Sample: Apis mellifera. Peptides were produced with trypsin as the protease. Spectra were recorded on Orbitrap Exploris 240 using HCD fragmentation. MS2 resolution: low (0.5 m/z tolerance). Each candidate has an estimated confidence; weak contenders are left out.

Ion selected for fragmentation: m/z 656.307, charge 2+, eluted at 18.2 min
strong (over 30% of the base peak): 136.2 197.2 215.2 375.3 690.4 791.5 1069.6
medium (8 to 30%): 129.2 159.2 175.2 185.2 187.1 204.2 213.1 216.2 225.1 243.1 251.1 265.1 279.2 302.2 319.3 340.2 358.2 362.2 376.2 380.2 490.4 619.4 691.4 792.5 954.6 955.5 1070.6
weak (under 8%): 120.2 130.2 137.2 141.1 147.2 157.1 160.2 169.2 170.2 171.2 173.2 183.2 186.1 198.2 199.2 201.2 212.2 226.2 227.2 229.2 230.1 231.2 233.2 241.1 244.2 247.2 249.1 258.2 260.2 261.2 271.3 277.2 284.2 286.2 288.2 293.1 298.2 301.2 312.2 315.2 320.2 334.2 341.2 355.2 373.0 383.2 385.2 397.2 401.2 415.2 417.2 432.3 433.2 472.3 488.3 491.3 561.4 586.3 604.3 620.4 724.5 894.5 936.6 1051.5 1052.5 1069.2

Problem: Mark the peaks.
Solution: 175.2 y1 +R, 288.2 y2 +I, 375.3 y3 +S, 490.4 y4 +D, 619.4 y5 +E, 690.4 y6 +A, 791.5 y7 +T, 954.6 y8 +Y, 1069.6 y9 +D, 243.1 b2 +EI, 358.2 b3 +D, 271.3 y2-17, 936.6 y8-18, 1051.5 y9-18, 225.1 b2-18, 340.2 b3-18, 604.3 b5-18, 215.2 a2, 136.2 immonium Y, 376.2 y3 13C, 491.3 y4 13C, 620.4 y5 13C, 691.4 y6 13C, 792.5 y7 13C, 955.5 y8 13C, 1070.6 y9 13C

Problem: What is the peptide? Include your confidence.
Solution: EIDYTAEDSIR
ID confidence: confident, 99%
Next best: none close

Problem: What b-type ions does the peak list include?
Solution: b2 and b3.

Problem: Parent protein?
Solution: Laminin subunit alpha (LOC412663, A0A7M7MR84), residues 2174 to 2184.

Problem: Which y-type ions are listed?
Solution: y1, y2, y3, y4, y5, y6, y7, y8 and y9.

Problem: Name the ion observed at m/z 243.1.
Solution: The ion at m/z 243.1 is b2, corresponding to the first 2 residues (EI), charge 1+.